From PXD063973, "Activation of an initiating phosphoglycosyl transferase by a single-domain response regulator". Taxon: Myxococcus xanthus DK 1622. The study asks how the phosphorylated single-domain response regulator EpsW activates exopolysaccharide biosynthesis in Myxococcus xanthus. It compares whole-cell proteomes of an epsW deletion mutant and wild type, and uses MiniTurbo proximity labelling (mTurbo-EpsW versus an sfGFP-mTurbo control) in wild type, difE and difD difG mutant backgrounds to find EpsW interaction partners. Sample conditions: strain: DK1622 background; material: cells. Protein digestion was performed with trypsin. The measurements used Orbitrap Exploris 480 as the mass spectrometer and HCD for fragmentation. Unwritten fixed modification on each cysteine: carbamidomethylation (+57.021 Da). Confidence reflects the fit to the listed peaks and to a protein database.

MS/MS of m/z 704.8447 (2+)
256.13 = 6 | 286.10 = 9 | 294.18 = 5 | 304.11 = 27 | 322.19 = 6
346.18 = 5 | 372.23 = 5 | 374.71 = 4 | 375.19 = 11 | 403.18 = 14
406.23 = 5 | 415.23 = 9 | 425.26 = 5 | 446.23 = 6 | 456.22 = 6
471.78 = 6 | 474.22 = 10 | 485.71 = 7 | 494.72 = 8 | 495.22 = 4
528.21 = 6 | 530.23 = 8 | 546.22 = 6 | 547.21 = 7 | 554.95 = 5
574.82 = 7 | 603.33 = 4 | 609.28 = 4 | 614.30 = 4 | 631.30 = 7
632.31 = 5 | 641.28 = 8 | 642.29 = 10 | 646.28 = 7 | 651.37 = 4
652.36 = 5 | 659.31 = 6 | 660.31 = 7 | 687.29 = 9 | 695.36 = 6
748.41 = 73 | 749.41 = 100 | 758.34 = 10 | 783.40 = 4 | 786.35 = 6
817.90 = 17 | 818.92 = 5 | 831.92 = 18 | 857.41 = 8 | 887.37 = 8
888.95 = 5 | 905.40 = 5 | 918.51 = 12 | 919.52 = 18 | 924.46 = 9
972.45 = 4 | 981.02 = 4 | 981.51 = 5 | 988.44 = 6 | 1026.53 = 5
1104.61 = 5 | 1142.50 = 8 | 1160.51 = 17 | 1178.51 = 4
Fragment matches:
304.11: b3 +TSD
403.18: b4 +V
474.22: b5 +A
646.28: b7 +GD
905.40: b10 +GTT
1178.51: b13 +TAT
286.10: b3-H2O
456.22: b5-H2O
887.37: b10-H2O
988.44: b11-H2O
1160.51: b13-H2O
375.19: a4
446.23: a5
Proposed peptide: TSDVAGDGTTTATVL, very likely
Elemental formula: C57H97N15O26
Theoretical neutral mass: 1407.6729 Da
Taxon: Myxococcus xanthus
Cleavage: one end was not made by the enzyme
Stretches of unproven order: T1-D3, G6-D7, G8-T10, T11-T13, V14-L15